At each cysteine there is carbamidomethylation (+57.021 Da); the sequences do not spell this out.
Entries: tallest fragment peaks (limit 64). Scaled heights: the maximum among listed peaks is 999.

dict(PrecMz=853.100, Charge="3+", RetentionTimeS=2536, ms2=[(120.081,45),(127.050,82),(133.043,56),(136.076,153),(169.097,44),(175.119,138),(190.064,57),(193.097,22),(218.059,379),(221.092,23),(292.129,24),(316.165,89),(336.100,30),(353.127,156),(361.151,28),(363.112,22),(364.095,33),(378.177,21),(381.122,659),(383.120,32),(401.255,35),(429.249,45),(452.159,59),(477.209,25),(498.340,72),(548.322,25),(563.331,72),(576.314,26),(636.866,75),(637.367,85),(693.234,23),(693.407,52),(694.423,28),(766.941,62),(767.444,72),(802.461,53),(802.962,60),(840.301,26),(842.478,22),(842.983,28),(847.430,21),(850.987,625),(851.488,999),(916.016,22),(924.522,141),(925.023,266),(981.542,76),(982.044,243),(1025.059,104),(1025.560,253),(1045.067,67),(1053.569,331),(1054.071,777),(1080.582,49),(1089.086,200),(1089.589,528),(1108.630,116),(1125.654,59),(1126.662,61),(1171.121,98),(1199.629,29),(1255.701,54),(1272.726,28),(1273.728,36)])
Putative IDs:
* CGYAGSNFPAFIFPSMVGRPIIR	firm, 99%
Modified residues: only the fixed ones
Formula: C118H177N31O29S2
Bonds covered: 14 of 22
Measured neutral mass: 2556.278 Da
Peak assignments: y15++ iso1 (851.488) | y19++ iso1 (1054.071) | b3 (381.122) | y15++ (850.987) | b2 (218.059) | y19++ (1053.569) | y16++ iso1 (925.023) | y20++ (1089.086) | a3 (353.127) | Imm-Y (136.076) | y16++ (924.522) | y1 (175.119) | y10-NH3 (1108.630) | y18++ (1025.059) | int. FPA (316.165) | y11++ iso1 (637.367) | y17++ (981.542) | y11++ (636.866) | y10++ (563.331) | y13++ iso1 (767.444) | y4 (498.340) | y13++ (766.941) | y10 iso1 (1126.662) | y14++ iso1 (802.962) | b4 (452.159) | y10 (1125.654) | a2 (190.064) | a1 (133.043) | y11-NH3 (1255.701) | y14++ (802.461) | y12++ (693.407) | y20-NH3++ (1080.582) | Imm-F (120.081) | int. PAFI (429.249) | int. PA (169.097) | y11 iso1 (1273.728) | y11 (1272.726) | y15-NH3++ iso1 (842.983) | int. PAFIF (576.314) | b8-NH3 (840.301) | int. GYA (292.129) | int. GY (221.092) | b7-NH3 (693.234) | y15-NH3++ (842.478) | int. GY-CO (193.097) | y16-NH3++ (916.016) | b3-H2O (363.112) | precursor-NH3+++ (847.430)

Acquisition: The protease used was trypsin. Acquisition was done on Orbitrap Fusion.